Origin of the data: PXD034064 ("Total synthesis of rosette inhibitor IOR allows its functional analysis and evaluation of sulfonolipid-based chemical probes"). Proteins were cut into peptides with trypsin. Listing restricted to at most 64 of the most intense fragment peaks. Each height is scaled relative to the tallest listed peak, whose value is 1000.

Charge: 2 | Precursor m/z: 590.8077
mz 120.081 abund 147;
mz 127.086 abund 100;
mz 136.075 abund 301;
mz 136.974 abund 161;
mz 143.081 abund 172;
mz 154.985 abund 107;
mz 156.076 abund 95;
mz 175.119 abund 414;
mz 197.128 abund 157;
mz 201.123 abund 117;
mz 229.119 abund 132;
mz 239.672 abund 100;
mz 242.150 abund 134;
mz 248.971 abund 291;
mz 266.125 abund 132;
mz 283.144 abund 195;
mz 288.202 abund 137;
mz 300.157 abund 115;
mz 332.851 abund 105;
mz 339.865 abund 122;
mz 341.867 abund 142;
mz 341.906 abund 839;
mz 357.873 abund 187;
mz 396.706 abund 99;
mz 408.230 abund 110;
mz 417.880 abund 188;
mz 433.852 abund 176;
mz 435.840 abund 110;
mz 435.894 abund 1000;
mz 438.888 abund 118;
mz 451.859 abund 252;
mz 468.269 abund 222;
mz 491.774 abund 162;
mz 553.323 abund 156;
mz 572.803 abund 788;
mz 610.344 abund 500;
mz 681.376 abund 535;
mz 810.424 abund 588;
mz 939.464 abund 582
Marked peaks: 143.08 [b2], 175.12 [y1], 242.15 [b3], 266.13 [int. GAH], 288.20 [y2], 300.16 [int. AVE], 396.71 [y8-H2O++], 408.23 [y3-NH3], 553.32 [y5], 610.34 [y6], 681.38 [y7], 810.42 [y8], 939.46 [y9]
Rank 1: AAVEEAGGAHLR
Confidence: near certain
Modifications: none
Chemical formula: C49H81N17O17
Theoretical neutral mass: 1179.5996 Da
Intensity explained: 37%
Source protein: NAD+ dependent glutamate dehydrogenase (PTSG_03508, F2U5T7)
Precursor neutral mass: 1179.601 Da
Residues the ladder does not order: G8-H10